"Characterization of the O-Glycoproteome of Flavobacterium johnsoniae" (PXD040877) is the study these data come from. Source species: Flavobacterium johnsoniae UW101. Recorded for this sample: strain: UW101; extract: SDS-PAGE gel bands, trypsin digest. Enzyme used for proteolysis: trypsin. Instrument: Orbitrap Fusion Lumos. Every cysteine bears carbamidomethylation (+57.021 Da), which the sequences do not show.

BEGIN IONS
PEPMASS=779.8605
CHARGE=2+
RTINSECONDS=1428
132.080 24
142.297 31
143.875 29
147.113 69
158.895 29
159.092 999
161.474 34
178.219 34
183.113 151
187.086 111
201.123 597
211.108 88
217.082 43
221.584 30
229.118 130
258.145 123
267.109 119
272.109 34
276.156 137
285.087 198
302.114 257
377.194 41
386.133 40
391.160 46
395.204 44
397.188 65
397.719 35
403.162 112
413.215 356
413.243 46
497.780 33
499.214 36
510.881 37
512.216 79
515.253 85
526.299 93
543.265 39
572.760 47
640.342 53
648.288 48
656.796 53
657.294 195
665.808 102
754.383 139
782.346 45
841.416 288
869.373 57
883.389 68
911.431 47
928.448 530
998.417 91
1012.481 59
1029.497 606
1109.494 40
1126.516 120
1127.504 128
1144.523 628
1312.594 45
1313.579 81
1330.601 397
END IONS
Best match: EVWDTSSNNLHEK
Certainty: almost certain, 99%
Next best: none close
Modifications: none | Monoisotopic mass: 1557.7059 Da | Bonds covered: 11 of 12 | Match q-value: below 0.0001 | Protein: Leucine-rich repeat-containing protein, typical subtype (Fjoh_3247, A5FEV4) | Observed mass: 1557.706 Da | Stretches of unproven order: E1-V2
Ion assignments: {"immonium W": 159.092, "y10": 1144.523, "y9": 1029.497, "a2": 201.123, "y8": 928.448, "y11": 1330.601, "y3": 413.215, "y7": 841.416, "WD internal": 302.114, "y11-NH3^2": 657.294, "y6": 754.383, "y2": 276.156, "b2": 229.118, "y10-NH3": 1127.504, "y2-H2O": 258.145, "y10-H2O": 1126.516, "HE internal": 267.109, "WDT internal": 403.162, "y11^2": 665.808, "y4": 526.299, "b2-H2O": 211.108, "y9^2": 515.253, "y11-NH3": 1313.579, "b4-H2O": 512.216, "y1": 147.113, "b3-H2O": 397.188, "y5": 640.342, "y11-H2O^2": 656.796, "y10^2": 572.760, "y11-H2O": 1312.594, "y3-H2O": 395.204, "DT internal": 217.082}